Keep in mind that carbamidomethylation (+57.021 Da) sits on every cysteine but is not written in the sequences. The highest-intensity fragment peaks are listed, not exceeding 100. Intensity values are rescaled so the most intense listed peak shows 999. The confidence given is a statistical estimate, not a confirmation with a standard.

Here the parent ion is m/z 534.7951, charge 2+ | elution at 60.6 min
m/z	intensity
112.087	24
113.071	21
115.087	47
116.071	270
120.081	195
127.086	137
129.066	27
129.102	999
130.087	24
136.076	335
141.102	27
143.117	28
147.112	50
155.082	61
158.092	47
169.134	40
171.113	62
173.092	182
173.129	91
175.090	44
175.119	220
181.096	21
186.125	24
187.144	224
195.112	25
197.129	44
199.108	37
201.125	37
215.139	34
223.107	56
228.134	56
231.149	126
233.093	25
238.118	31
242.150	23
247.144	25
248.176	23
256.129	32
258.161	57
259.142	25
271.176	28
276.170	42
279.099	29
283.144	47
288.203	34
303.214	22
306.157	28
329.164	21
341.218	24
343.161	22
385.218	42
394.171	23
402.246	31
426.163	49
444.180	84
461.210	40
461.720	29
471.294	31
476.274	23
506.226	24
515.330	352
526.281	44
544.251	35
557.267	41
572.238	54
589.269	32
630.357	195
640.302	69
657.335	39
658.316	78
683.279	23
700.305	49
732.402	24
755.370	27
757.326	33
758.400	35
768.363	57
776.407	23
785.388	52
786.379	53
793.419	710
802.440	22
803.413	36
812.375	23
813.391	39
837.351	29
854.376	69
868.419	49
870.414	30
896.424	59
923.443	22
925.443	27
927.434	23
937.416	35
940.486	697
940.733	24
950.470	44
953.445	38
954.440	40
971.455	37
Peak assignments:
y1: 175.119
y2: 288.203
y3: 402.246
y4: 515.330
y5: 630.357
y6: 793.419
y7: 940.486
b2: 276.170
y1-NH3: 158.092
y2-NH3: 271.176
y3-NH3: 385.218
b2-H2O: 258.161
b2-NH3: 259.142
a2: 248.176
prec-NH3^2+: 526.281
int(LNL): 341.218
int(DLN): 343.161
int(FYD): 426.163
int(YDLN): 506.226
immonium R-NH3: 112.087
immonium F: 120.081
immonium Y: 136.076
Likeliest peptide: KFYDLNLR
Reliability: very high
Molecular formula: C50H77N13O13; Bond coverage: 7 of 7; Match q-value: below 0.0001; Protein match: Soluble lytic murein transglycosylase (Rmet_0176, Q1LS14); Species: Cupriavidus metallidurans; Neutral mass: 1067.576 Da; Residues whose order the peaks leave open: none

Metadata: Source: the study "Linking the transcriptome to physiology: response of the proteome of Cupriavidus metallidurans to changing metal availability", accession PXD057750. The sample is from Cupriavidus metallidurans CH34. Cleavage enzyme: trypsin. Run on Orbitrap Exploris 480, fragmented with HCD.